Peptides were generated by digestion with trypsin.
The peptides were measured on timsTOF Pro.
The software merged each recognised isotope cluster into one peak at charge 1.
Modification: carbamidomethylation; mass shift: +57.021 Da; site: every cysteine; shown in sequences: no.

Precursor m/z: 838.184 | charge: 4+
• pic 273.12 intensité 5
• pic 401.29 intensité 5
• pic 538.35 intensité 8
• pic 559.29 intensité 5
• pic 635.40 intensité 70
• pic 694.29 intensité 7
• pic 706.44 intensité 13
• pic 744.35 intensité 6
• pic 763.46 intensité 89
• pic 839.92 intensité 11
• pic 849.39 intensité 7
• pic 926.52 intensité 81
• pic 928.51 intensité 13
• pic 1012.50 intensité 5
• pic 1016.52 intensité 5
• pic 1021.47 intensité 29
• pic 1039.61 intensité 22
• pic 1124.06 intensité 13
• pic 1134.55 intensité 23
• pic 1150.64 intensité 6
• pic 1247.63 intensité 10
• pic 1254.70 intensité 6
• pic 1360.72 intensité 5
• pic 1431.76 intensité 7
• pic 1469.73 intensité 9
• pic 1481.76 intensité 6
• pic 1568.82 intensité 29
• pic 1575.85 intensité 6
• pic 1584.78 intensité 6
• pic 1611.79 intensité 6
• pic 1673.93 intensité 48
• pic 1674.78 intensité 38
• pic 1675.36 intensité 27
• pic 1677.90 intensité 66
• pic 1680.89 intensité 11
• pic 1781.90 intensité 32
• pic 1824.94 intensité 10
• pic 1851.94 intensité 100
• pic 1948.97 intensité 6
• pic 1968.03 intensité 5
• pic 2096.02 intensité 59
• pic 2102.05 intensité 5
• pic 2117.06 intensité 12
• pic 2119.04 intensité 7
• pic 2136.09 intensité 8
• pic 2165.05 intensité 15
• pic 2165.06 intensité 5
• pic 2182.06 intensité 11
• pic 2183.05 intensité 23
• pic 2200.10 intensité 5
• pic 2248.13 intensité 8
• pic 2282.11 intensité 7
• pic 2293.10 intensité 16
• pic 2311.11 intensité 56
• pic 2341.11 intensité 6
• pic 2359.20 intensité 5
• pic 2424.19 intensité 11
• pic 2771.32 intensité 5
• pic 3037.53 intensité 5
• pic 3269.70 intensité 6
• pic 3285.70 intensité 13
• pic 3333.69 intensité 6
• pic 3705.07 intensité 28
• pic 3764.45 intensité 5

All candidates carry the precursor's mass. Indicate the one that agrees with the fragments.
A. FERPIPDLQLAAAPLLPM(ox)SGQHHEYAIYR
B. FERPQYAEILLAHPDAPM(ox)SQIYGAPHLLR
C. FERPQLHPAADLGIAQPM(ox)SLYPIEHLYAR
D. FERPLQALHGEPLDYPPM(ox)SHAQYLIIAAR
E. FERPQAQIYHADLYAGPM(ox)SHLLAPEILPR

B.

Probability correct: 0.99
Assignments:
* 401.29 = y3
* 538.35 = y4
* 635.40 = y5
* 706.44 = y6
* 763.46 = y7
* 926.52 = y8
* 1039.61 = y9
* 1254.70 = y11
* 1781.90 = y16
* 1021.47 = b8
* 1134.55 = b9
* 1247.63 = b10
* 1360.72 = b11
* 1431.76 = b12
* 1568.82 = b13
* 1851.94 = b16
* 1948.97 = b17
* 2096.02 = b18
* 2183.05 = b19
* 2311.11 = b20
* 2424.19 = b21
* 1150.64 = y10-NH3
* 1481.76 = y13-NH3
* 2165.05 = b19-H2O
* 2293.10 = b20-H2O
* 1675.36 = p 2+